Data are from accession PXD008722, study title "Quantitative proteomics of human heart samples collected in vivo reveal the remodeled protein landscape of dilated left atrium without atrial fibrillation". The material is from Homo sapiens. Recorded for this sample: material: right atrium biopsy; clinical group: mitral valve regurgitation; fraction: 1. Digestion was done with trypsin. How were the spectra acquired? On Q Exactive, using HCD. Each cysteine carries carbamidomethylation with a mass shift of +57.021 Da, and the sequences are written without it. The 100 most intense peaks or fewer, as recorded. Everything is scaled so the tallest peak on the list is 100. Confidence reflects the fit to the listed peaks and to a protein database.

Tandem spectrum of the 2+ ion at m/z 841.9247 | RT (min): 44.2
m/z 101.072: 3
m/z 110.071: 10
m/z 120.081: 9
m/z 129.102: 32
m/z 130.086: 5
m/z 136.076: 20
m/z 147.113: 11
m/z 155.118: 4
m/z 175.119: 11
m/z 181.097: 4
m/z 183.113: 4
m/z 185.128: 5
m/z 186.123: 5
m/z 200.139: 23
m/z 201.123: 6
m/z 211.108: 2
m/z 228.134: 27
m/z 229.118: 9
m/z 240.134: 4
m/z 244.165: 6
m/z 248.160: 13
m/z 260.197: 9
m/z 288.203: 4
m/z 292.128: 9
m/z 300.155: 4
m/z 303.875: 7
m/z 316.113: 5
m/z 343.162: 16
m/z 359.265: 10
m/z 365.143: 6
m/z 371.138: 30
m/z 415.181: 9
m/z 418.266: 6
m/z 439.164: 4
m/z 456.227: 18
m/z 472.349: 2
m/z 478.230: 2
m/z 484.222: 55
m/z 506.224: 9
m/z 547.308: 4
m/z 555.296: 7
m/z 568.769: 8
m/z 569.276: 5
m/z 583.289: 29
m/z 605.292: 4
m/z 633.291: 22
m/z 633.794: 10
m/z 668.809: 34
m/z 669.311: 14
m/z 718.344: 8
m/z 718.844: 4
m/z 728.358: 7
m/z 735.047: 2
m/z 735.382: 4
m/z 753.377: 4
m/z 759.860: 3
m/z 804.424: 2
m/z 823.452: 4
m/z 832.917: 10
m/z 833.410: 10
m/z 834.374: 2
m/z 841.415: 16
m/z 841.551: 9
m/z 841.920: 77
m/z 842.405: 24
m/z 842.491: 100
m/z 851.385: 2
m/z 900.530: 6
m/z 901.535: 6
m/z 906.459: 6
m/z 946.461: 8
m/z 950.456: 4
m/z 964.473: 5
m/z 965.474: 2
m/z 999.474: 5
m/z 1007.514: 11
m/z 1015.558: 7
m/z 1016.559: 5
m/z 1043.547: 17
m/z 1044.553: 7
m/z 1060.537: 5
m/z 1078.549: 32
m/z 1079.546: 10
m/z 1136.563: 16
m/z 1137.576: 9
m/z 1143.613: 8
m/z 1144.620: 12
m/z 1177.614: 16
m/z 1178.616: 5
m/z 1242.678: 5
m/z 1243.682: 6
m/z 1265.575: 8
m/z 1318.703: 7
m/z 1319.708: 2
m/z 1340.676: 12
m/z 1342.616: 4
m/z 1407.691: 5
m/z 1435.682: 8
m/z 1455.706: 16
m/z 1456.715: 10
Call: unknown